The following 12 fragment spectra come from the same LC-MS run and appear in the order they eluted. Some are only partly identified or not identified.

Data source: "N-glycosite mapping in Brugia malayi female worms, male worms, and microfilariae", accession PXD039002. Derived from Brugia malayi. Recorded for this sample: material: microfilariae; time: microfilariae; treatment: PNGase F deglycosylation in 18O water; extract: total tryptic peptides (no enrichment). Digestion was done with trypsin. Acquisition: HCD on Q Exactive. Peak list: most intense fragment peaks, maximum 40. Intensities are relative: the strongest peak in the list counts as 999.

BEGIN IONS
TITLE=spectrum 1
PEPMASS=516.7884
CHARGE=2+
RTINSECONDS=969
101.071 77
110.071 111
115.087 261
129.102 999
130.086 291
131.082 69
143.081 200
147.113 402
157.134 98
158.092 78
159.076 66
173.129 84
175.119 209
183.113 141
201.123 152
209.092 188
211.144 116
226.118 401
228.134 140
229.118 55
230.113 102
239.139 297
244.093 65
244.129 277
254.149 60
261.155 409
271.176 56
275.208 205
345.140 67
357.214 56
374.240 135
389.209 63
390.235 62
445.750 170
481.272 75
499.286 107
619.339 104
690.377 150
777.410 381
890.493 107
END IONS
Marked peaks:
147.11  y1 +K
275.21  y2 +K
390.24  y3 +D
619.34  y5 +TQ
690.38  y6 +A
777.41  y7 +S
389.21  y7^2
890.49  y8 +L
445.75  y8^2
481.27  y9^2 +A
143.08  b2 +AA
129.10  y1-H2O
130.09  y1-NH3
115.09  a2
345.14  int TQD
101.07  immonium Q
Putative peptide: AALSATQDKK [very strong, 99%]
Bond coverage: 8 of 9
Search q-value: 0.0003
Neutral mass: 1031.562 Da

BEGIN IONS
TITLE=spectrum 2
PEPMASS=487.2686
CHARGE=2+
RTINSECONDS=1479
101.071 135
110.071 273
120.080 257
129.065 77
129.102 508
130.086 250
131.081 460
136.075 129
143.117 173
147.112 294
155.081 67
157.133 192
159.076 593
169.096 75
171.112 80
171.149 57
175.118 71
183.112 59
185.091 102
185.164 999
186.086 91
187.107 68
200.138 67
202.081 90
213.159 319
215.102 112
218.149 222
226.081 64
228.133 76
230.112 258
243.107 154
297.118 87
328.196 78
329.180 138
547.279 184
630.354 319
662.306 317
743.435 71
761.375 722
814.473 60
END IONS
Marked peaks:
147.11  y1 +K
218.15  y2 +A
547.28  y5 +SNQ
662.31  y6 +D
761.38  y7 +V
213.16  b2 +LV
129.10  y1-H2O
130.09  y1-NH3
200.14  y2-H2O
328.20  y3-H2O
329.18  y3-NH3
185.16  a2
187.11  int VD-CO
202.08  int SN
215.10  int VD
243.11  int NQ
101.07  immonium Q
Putative peptide: LVVDSNQAK [very strong, 99%]
Bond coverage: 5 of 8
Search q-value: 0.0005
Neutral mass: 972.523 Da

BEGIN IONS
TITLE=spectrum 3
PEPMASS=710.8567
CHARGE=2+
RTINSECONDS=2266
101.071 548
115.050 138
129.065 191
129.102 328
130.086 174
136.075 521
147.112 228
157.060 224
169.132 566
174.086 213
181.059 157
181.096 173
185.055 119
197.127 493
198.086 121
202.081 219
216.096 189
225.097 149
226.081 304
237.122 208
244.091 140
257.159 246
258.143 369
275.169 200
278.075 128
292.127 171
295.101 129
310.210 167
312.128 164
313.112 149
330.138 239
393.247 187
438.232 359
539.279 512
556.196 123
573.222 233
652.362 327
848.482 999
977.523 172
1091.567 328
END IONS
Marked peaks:
147.11  y1 +K
275.17  y2 +Q
438.23  y3 +Y
539.28  y4 +T
652.36  y5 +L
848.48  y7 +PV
977.52  y8 +E
1091.57  y9 +N
202.08  b2 +NS
330.14  b3 +Q
573.22  b5 +NE
129.10  y1-H2O
130.09  y1-NH3
257.16  y2-H2O
258.14  y2-NH3
185.06  b2-NH3
312.13  b3-H2O
313.11  b3-NH3
556.20  b5-NH3
174.09  a2
169.13  int PV-CO
197.13  int PV
198.09  int SQ-H2O
216.10  int SQ
226.08  int NE-H2O
244.09  int NE
292.13  int YQ
310.21  int PVL
101.07  immonium Q
136.08  immonium Y
Putative peptide: NSQNEPVLTYQK [very strong, 99%]
Bond coverage: 9 of 11
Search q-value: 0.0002
Neutral mass: 1419.699 Da

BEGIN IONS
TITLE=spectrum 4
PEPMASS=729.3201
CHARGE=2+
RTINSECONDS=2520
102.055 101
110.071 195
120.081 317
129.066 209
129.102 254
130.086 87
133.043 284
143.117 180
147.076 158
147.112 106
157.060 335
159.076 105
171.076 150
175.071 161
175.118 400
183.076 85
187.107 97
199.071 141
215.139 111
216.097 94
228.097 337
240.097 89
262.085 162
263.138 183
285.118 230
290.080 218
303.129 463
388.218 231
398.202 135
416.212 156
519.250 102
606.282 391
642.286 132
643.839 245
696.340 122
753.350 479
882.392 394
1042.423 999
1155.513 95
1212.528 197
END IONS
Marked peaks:
175.12  y1 +R
519.25  y4 +NTE
606.28  y5 +S
753.35  y6 +F
882.39  y7 +E
1042.42  y8 +C[Carbamidomethyl]
1155.51  y9 +I
1212.53  y10 +G
642.29  y11^2 +A
175.07  b2 +SS
303.13  b4 +AG
416.21  b5 +I
157.06  b2-H2O
228.10  b3-H2O
285.12  b4-H2O
398.20  b5-H2O
147.08  a2
388.22  a5
129.07  int AG
159.08  int SA
216.10  int NT
262.09  int C[Carbamidomethyl]E-CO
290.08  int C[Carbamidomethyl]E
102.06  immonium E
120.08  immonium F
133.04  immonium C(cam)
Putative peptide: SSAGIC[Carbamidomethyl]EFSNTER [very strong, 99%]
Bond coverage: 9 of 12
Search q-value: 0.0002
Neutral mass: 1456.626 Da

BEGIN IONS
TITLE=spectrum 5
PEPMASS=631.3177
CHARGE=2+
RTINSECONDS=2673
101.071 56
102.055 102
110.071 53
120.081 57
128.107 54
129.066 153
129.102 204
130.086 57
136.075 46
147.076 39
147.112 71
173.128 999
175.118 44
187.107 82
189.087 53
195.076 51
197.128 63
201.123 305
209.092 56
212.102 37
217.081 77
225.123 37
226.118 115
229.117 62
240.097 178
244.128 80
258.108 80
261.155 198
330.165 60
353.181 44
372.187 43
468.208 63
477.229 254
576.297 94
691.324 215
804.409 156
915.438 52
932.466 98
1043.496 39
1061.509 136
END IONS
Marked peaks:
147.11  y1 +K
261.16  y2 +N
477.23  y4 +SE
576.30  y5 +V
691.32  y6 +D
804.41  y7 +L
932.47  y8 +Q
1061.51  y9 +E
201.12  b2 +SL
330.17  b3 +E
129.10  y1-H2O
130.09  y1-NH3
244.13  y2-NH3
372.19  y3-H2O
915.44  y8-NH3
1043.50  y9-H2O
173.13  a2
187.11  int VS
189.09  int SE-CO
217.08  int SE
229.12  int LD
240.10  int EQ-H2O
258.11  int EQ
101.07  immonium Q
102.06  immonium E
Putative peptide: SLEQLDVSENK [very strong, 99%]
Bond coverage: 8 of 10
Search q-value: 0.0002
Neutral mass: 1260.621 Da

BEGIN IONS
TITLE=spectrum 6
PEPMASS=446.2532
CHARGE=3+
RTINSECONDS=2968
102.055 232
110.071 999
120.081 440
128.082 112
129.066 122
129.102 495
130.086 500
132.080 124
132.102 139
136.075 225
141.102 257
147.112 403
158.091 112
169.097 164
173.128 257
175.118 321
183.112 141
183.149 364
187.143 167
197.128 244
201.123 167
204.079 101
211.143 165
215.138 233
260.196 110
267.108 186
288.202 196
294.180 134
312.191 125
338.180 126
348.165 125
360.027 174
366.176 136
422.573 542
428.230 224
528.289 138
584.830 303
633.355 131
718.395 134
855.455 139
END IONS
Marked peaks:
147.11  y1 +K
260.20  y2 +L
718.40  y6
855.46  y7 +H
428.23  y7^2
528.29  y9^2 +TV
584.83  y10^2 +L
633.36  y11^2 +P
422.57  y11^3
169.10  b2 +AP
129.10  y1-H2O
130.09  y1-NH3
141.10  a2
294.18  int PLT-H2O
312.19  int PLT
338.18  int TVH
348.17  int VHE-H2O
366.18  int VHE
102.06  immonium E
110.07  immonium H
Putative peptide: APLTVHEVETLK [very strong, 99%]
Bond coverage: 7 of 11
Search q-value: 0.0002
Neutral mass: 1335.738 Da

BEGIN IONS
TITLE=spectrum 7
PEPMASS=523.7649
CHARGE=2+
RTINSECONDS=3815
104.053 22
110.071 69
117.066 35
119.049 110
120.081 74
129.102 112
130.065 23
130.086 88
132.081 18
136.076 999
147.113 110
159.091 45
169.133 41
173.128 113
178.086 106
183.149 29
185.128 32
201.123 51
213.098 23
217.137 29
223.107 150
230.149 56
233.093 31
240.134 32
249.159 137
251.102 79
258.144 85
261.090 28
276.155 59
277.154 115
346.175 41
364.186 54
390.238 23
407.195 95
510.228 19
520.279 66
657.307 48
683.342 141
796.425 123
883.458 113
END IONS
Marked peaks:
147.11  y1 +K
276.16  y2 +E
407.20  y3 +M
520.28  y4 +L
683.34  y5 +Y
796.43  y6 +I
883.46  y7 +S
251.10  b2 +YS
364.19  b3 +I
129.10  y1-H2O
130.09  y1-NH3
258.14  y2-H2O
233.09  b2-H2O
346.18  b3-H2O
223.11  a2
173.13  int SI-CO
201.12  int SI
249.16  int IY-CO
261.09  int ME
277.15  int IY
390.24  int IYL
104.05  immonium M
136.08  immonium Y
Putative peptide: YSIYLMEK [very strong, 99%]
Bond coverage: 7 of 7
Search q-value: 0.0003
Neutral mass: 1045.515 Da

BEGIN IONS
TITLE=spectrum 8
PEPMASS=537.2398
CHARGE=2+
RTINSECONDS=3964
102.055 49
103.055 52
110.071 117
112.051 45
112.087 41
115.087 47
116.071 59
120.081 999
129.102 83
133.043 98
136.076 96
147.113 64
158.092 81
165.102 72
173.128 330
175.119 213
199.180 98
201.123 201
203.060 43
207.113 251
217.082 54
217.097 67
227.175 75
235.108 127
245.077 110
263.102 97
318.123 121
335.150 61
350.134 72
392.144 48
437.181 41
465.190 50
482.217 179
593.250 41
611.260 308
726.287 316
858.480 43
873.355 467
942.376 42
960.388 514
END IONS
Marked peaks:
175.12  y1 +R
335.15  y2 +C[Carbamidomethyl]
482.22  y3 +F
611.26  y4 +E
726.29  y5 +D
873.36  y6 +F
437.18  y6^2
960.39  y7 +S
201.12  b2 +IS
158.09  y1-NH3
318.12  y2-NH3
465.19  y3-NH3
593.25  y4-H2O
942.38  y7-H2O
173.13  a2
207.11  int SF-CO
217.08  int DE-CO
217.10  int SF-H2O
235.11  int SF
245.08  int DE
263.10  int FD
350.13  int SFD
392.14  int FDE
102.06  immonium E
112.09  immonium R-NH3
120.08  immonium F
133.04  immonium C(cam)
Putative peptide: ISFDEFC[Carbamidomethyl]R [very strong, 99%]
Bond coverage: 7 of 7
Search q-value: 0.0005
Neutral mass: 1072.465 Da

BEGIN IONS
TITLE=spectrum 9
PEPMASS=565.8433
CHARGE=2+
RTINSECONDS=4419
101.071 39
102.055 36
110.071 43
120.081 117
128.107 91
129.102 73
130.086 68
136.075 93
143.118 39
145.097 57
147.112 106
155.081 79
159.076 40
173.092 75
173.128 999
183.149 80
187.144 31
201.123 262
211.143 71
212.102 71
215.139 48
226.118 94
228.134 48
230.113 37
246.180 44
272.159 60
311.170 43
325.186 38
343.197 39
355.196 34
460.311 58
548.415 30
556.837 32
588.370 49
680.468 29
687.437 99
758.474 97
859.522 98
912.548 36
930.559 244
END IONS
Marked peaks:
147.11  y1 +K
246.18  y2 +V
460.31  y4 +TL
588.37  y5 +Q
687.44  y6 +V
758.47  y7 +A
859.52  y8 +T
930.56  y9 +A
201.12  b2 +SI
272.16  b3 +A
129.10  y1-H2O
130.09  y1-NH3
912.55  y9-H2O
355.20  b4-H2O
173.13  a2
556.84  precursor-H2O^2
145.10  int AT-CO
155.08  int AT-H2O
173.09  int AT
187.14  int TL-CO
212.10  int QT-H2O
215.14  int TL
228.13  int VQ
230.11  int QT
325.19  int QTL-H2O
343.20  int QTL
101.07  immonium Q
Putative peptide: SIATAVQTLVK [very strong, 99%]
Bond coverage: 8 of 10
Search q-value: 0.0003
Neutral mass: 1129.672 Da

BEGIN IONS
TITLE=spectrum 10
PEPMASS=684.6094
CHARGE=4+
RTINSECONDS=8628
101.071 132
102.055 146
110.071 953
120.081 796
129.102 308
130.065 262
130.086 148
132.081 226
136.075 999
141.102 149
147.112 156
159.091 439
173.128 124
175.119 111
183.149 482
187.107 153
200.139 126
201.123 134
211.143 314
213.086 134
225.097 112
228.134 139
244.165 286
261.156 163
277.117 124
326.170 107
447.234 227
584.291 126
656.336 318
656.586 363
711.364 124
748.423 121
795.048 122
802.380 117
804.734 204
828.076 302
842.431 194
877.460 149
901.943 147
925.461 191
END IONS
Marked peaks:
147.11  y1 +K
261.16  y3 +GG
447.23  y4 +W
584.29  y5 +H
925.46  y8 +NQV
804.73  y22^3
842.43  y23^3 +L
656.34  y24^4 +P
211.14  b2 +LP
711.36  b14^2
129.10  y1-H2O
130.09  y1-NH3
187.11  y2-NH3
183.15  a2
173.13  int LS-CO
200.14  int LN-CO
201.12  int LS
225.10  int SH
228.13  int LN
101.07  immonium Q
110.07  immonium H
136.08  immonium Y
159.09  immonium W
656.59  y24^4 M+1
Putative peptide: LPLSSVSHLSIDGDLYLNQVHWGGK [strong, 90%]
Bond coverage: 9 of 24
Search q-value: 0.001
Neutral mass: 2734.408 Da

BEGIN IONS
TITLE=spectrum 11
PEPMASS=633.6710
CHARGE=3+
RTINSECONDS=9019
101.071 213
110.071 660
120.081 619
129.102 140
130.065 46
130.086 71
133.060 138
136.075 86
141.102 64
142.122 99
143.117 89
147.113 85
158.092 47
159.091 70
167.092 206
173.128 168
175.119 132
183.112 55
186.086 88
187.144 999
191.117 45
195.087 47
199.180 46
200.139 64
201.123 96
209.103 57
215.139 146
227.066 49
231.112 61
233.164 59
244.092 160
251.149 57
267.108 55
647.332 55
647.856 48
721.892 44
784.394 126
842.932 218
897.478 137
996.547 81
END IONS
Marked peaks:
175.12  y1 +R
647.33  y5
784.39  y6 +H
897.48  y7 +L
996.55  y8 +V
647.86  y11^2 +ANL
842.93  y14^2 +DQF
215.14  b2 +TI
158.09  y1-NH3
187.14  a2
186.09  int AN
244.09  int DQ
251.15  int LH
267.11  int HE
101.07  immonium Q
110.07  immonium H
120.08  immonium F
Putative peptide: TIDQFANLVLHETLER [strong, 90%]
Bond coverage: 7 of 15
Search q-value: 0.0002
Neutral mass: 1897.991 Da

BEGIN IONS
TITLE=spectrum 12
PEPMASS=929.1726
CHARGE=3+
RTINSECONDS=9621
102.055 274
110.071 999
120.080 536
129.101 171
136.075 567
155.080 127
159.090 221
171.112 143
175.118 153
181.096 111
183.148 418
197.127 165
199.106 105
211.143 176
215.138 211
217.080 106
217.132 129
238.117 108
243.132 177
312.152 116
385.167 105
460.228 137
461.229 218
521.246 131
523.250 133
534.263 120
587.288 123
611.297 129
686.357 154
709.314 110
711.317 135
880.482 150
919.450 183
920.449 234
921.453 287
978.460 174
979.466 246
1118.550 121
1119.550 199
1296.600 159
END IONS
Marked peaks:
534.26  y5
880.48  b18^2
129.10  y1-H2O
460.23  y4-NH3
217.13  a2
102.06  immonium E
110.07  immonium H
120.08  immonium F
159.09  immonium W
Putative peptide: FPGTEVLLVSHGAPIGAIHELLGGSWK [weak, 60%]
Neutral mass: 2784.496 Da